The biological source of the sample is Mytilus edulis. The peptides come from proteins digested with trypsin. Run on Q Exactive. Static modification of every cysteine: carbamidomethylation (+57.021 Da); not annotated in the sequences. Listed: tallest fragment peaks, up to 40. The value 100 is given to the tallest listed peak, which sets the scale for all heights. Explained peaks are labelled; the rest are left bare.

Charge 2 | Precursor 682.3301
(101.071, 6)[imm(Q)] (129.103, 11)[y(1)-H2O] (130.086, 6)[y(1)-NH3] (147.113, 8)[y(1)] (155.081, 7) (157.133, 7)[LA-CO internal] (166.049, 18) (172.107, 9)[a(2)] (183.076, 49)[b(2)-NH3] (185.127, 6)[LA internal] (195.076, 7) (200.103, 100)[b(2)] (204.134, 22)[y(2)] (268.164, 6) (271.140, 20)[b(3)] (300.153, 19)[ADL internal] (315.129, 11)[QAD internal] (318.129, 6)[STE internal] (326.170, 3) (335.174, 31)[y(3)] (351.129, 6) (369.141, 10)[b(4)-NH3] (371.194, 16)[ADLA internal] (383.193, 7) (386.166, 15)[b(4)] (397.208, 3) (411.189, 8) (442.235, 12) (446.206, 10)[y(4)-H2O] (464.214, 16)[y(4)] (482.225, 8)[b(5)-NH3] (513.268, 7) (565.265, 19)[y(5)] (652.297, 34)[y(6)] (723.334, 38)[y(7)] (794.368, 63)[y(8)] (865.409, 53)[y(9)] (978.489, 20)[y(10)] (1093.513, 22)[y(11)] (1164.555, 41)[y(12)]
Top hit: AQADLAAASTEMGK
Assignment confidence: 0.99
Modifications: none | Precursor mass error: +0.5 ppm | Matched intensity: 89% | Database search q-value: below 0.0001 | Protein: F-ATPase delta subunit (MEDL_4735, A0A8S3Q2E4) | Precursor neutral mass: 1362.646 Da